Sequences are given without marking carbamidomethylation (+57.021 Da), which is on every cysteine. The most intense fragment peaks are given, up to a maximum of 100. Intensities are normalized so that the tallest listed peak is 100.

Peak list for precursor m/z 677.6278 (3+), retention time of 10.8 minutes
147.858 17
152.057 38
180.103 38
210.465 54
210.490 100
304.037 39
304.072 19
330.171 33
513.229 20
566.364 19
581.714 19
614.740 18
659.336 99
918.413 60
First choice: IM[Oxidation]DEHNQTQDGSPGTEQK
Certainty: low
Assignments:
y6	659.336
y6^2	330.171
y9	918.413
b10^2	614.740
internal-PGTEQ	513.229

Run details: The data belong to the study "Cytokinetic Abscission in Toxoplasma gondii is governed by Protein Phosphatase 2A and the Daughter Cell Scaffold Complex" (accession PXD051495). The sample derives from Toxoplasma gondii. Peptides were generated by digestion with trypsin. The instrument was Q Exactive HF.